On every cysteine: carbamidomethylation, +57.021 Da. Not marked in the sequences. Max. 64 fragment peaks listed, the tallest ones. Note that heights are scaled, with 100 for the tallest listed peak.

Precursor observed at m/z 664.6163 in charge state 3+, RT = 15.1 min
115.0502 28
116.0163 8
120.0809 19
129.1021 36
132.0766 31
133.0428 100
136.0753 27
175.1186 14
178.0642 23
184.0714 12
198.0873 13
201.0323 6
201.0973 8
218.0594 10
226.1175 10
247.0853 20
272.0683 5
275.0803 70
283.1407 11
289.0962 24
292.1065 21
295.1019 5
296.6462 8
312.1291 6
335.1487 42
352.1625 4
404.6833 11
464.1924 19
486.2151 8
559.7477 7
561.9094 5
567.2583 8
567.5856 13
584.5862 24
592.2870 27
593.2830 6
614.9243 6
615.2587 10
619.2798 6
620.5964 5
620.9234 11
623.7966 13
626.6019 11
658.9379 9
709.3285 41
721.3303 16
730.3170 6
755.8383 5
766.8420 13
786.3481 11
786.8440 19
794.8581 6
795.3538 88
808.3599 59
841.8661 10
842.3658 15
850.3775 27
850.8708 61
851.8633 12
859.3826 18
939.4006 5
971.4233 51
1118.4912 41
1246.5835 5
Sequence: GGCQGN(deam)GNKFYSEKECR
Est. probability: 99%
Competing matches: none in contention
Molecular formula: C80H122N26O30S2
Monoisotopic mass: 1990.8262 Da
Matched intensity: 73%
Cleavages seen: 14 of 16
Protein match: Protein AMBP (AMBP, P02760)
Position in protein: 318-334
Species: Homo sapiens
Residues the ladder does not order: G7-N8
Fragment ions: 115.05 = b2, 120.08 = F immonium, 133.04 = C(cam) immonium, 136.08 = Y immonium, 175.12 = y1, 218.06 = int GC, 247.09 = a3, 275.08 = b3, 289.10 = int CQ, 296.65 = y4++, 335.15 = y2, 352.16 = y5-H2O++, 404.68 = y6++, 464.19 = y3, 486.22 = y7++, 559.75 = y8++, 592.29 = y4, 623.80 = y9++, 626.60 = y15+++, 658.94 = precursor-NH3+++, 709.33 = y11++, 721.33 = y5, 766.84 = y12++, 786.35 = y13-H2O++, 786.84 = y13-NH3++, 795.35 = y13++, 808.36 = y6, 850.38 = y14-H2O++, 850.87 = y14-NH3++, 859.38 = y14++, 939.40 = y15++, 971.42 = y7, 1118.49 = y8, 1246.58 = y9

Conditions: Sample from Homo sapiens. Experimental condition: material: urine; clinical group: healthy; extract: protein fraction (ultrafiltration retentate, digested); fraction: fraction 7-9; method: LC-MS/MS, Q Exactive. Fragmentation mode: HCD.